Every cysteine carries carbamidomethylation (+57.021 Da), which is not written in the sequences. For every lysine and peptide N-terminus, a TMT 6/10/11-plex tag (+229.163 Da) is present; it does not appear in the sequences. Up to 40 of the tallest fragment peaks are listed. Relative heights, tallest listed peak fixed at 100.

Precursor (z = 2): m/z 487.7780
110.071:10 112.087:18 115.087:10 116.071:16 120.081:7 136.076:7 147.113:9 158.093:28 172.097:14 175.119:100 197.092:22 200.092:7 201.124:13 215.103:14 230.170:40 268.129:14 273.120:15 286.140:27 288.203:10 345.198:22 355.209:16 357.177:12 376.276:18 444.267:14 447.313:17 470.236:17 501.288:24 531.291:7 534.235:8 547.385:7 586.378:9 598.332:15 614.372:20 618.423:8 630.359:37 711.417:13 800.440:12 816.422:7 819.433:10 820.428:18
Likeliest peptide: DVGLADR (good)
Mods: only the fixed ones | Formula: C38[13C]4H72N11[15N]O14 | Calculated mass: 973.5395 Da | Error: +1.9 ppm | Intensity explained: 52% | Cleavages seen: 5 of 6 | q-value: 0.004
Ion assignments: 112.087 -> imm R-NH3 | 158.093 -> y1-NH3 | 175.119 -> y1 | 230.170 -> whole tag | 273.120 -> y2-NH3 | 345.198 -> b1 | 357.177 -> internal GLAD | 444.267 -> b2 | 501.288 -> b3 | 531.291 -> y5 | 586.378 -> a4 | 614.372 -> b4 | 630.359 -> y6 | 800.440 -> b6

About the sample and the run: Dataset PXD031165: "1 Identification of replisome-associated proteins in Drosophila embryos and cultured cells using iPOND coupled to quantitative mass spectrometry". The sample under study is from Drosophila melanogaster. Sample details: extract: iPOND streptavidin pull-down of EdU-labelled nascent chromatin; multiplexed conditions: EdU pulse and thymidine chase replicates. For digestion, trypsin was used. Dissociation method: HCD.